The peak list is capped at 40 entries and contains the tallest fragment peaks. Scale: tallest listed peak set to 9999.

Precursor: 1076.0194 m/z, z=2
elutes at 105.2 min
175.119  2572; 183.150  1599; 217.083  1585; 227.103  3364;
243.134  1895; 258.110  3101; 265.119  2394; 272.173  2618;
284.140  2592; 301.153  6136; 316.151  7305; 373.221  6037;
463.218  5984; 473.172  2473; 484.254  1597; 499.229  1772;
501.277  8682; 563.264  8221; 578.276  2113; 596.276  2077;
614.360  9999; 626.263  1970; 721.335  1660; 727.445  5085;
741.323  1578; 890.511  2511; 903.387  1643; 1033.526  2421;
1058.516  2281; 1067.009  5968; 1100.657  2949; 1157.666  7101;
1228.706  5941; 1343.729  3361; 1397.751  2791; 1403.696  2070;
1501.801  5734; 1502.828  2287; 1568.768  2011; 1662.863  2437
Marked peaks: 175.119 y1 +R, 272.173 y2 +P, 373.221 y3 +T, 501.277 y4 +Q, 614.360 y5 +I, 727.445 y6 +I, 890.511 y7 +Y, 1100.657 y9 +PL, 1157.666 y10 +G, 1228.706 y11 +A, 1343.729 y12 +D, 1501.801 y14 +GT, 258.110 b2 +QE, 484.254 y4-NH3, 473.172 b4-NH3, 1067.009 precursor-H2O²⁺, 217.083 int TD
Ranked matches:
  QEMTC(+57.02)GTDAGPLYIIQTPR (0.99)
Matched intensity: 53%
Bond coverage: 13 of 18
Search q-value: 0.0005
Measured neutral mass: 2150.024 Da

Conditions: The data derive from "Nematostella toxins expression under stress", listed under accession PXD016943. The biological material was derived from Nematostella vectensis. Experimental condition: material: whole polyps (3 females pooled); strain: North Carolina population; treatment: control (20 °C, normal conditions). Digestion: trypsin. The measurements used Q Exactive as the mass spectrometer and HCD for fragmentation.